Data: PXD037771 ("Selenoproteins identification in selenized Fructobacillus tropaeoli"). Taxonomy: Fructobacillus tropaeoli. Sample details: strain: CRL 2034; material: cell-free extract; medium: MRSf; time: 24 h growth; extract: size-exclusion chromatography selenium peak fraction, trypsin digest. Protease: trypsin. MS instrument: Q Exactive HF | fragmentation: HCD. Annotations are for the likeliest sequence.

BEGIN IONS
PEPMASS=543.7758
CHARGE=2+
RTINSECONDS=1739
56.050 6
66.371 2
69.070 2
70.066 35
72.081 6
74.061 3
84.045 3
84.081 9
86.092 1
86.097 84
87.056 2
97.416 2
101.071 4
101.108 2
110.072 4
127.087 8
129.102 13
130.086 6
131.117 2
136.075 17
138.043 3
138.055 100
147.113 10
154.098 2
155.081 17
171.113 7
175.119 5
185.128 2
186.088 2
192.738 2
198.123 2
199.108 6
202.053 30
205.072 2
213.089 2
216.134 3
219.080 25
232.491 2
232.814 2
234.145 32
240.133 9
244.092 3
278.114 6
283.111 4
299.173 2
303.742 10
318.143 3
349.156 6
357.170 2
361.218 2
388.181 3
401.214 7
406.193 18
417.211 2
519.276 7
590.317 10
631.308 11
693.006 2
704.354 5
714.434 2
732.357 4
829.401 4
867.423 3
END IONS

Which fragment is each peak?
- y1 +R, 175.119
- y3 +PE, 401.214
- y5 +TE, 631.308
- y6 +T, 732.357
- y7 +P, 829.401
- y7-H2O^2, 406.193
- b3-H2O, 240.133
- imm(P), 70.066
- imm(T), 74.061
- imm(E-H2O), 84.045
- imm(L/I), 86.097

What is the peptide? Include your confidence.
GSLPTTEPER (very high, 98%)
Probable co-eluting peptide: AM(ox)YNALGDSK (2+, m/z 543.25): y1 147.113, b2 219.080, y2 234.145, y5 519.276, y6 590.317, y7 704.354, y8 867.423